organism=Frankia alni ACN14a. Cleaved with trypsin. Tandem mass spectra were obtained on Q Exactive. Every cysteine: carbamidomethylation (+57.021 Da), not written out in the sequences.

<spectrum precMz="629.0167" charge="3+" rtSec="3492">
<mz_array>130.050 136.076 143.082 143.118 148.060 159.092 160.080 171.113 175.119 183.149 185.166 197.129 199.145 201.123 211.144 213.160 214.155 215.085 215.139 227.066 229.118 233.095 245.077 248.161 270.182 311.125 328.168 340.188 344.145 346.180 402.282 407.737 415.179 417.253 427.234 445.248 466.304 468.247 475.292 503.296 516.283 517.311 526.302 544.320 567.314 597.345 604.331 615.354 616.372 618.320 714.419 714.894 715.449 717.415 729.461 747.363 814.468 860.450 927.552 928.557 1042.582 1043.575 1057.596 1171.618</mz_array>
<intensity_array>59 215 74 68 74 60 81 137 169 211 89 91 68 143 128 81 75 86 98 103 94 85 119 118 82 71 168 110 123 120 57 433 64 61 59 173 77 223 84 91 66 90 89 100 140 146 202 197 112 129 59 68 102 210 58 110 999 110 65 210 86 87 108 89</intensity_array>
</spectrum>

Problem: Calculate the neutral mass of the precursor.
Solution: 1884.028 Da, the result of (m/z minus 1.00728) times 3.

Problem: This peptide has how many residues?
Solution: It has 17 residues.

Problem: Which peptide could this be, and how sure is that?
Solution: MTIVVAVEDLPLEQVTK
ID confidence: 0.99

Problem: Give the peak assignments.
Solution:
  143.118 int VA-CO
  171.113 int VA
  183.149 int LP-CO
  185.166 int IV-CO
  197.129 int TI-H2O
  199.145 int VV
  201.123 int VT
  211.144 int LP
  213.160 int IV
  215.085 b2-H2O
  215.139 int TI
  227.066 int ED-H2O
  229.118 int VE
  233.095 b2
  245.077 int ED
  248.161 y2
  270.182 int VVA
  328.168 b3-H2O
  340.188 int PLE
  344.145 int VED
  346.180 b3
  407.737 y7++
  417.253 a4
  427.234 b4-H2O
  445.248 b4
  468.247 int PLEQ
  475.292 y4
  526.302 b5-H2O
  544.320 b5
  567.314 int PLEQV
  597.345 b6-H2O
  604.331 y5
  615.354 b6
  714.419 b7
  717.415 y6
  814.468 y7
  927.552 y8
  1042.582 y9
  1171.618 y10
Probably co-isolated: QIAFNSGLEGGVVVDKVR, charge 3, m/z 630.01; its peaks: y1 175.119, y3 402.282, y4 517.311, y6 715.449, y9 928.557, y10 1057.596